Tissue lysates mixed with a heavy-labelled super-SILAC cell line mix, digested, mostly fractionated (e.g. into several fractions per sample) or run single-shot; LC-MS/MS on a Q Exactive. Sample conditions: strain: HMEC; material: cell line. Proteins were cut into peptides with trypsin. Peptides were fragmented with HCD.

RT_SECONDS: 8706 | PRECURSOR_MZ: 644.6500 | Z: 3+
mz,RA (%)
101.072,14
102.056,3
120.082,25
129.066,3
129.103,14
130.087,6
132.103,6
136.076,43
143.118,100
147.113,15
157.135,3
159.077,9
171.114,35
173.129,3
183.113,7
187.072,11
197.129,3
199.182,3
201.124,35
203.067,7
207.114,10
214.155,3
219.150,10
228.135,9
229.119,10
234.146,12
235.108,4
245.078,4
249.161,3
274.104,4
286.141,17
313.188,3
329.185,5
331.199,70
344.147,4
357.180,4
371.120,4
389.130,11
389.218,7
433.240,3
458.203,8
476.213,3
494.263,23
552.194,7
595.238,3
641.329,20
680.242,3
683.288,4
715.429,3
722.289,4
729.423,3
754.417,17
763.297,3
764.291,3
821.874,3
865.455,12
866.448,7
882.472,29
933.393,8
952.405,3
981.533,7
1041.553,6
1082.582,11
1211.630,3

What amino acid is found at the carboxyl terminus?
Lysine, i.e. K.

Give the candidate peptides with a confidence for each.
#1 GIDASDYQTVQIFYPSK (highly likely, 90%)

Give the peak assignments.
{"immonium Q": 101.07, "immonium F": 120.08, "y1-H2O+": 129.10, "y1-NH3+": 130.09, "immonium Y": 136.08, "a2+": 143.12, "y1+": 147.11, "int. AS": 159.08, "b2+": 171.11, "int. TV-CO": 173.13, "int. TV-H2O": 183.11, "int. DA": 187.07, "int. TV": 201.12, "int. SD": 203.07, "int. VQ": 228.14, "int. ID": 229.12, "y2+": 234.15, "int. DAS": 274.10, "b3+": 286.14, "y3-H2O+": 313.19, "a4+": 329.19, "y3+": 331.20, "b4+": 357.18, "int. DASD": 389.13, "int. QIF": 389.22, "y4+": 494.26, "y5+": 641.33, "b7+": 722.29, "y6+": 754.42, "y7-NH3+": 865.46, "y7+": 882.47, "b9-H2O+": 933.39, "y8+": 981.53, "y9+": 1082.58}

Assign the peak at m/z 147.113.
m/z 147.113 is y1+: the last residue (K), charge 1+.

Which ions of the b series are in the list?
b2, b3, b4 and b7.